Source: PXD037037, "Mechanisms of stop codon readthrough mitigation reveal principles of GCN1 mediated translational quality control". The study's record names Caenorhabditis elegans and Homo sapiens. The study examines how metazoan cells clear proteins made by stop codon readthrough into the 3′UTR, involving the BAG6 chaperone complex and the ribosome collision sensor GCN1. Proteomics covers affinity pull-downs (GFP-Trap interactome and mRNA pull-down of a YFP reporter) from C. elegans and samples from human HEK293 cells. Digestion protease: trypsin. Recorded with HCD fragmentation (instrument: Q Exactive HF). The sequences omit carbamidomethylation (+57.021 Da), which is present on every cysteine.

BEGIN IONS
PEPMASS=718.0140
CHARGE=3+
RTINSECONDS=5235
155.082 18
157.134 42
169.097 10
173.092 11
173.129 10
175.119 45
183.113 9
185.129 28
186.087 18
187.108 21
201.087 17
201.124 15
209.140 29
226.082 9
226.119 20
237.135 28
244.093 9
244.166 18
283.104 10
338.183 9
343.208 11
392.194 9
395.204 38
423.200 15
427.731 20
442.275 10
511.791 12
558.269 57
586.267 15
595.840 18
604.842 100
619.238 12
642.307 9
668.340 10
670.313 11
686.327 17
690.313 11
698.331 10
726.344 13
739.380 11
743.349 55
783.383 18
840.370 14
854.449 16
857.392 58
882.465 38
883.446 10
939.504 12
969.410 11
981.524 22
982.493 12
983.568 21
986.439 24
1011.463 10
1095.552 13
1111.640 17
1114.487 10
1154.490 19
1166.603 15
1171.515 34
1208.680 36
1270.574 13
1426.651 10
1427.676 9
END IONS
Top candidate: LAEQFHGVVGGAENGQYGYR
Assignment confidence: almost certain
Also possible: nothing close
PTMs: none
Calculated mass: 2151.0134 Da
Mass error: +3.2 ppm
Explained intensity: 50%
Cleavages seen: 14 of 19
Taxon: Caenorhabditis elegans
Measured neutral mass: 2151.020 Da
Fragment assignments: {"157.134": "a2", "173.092": "int AE-CO", "175.119": "y1", "185.129": "b2", "186.087": "int GQ", "201.087": "int AE", "226.082": "int EN-H2O", "244.093": "int EN", "338.183": "y2", "392.194": "b7^2+", "395.204": "y3", "558.269": "y4", "586.267": "y11^2+", "686.327": "y5", "743.349": "y6", "783.383": "b7", "840.370": "y7-NH3", "857.392": "y7", "969.410": "y8-NH3", "981.524": "b9", "986.439": "y8", "1011.463": "y19-NH3^2+", "1095.552": "b11", "1114.487": "y10", "1154.490": "y11-NH3", "1166.603": "b12", "1171.515": "y11", "1270.574": "y12"}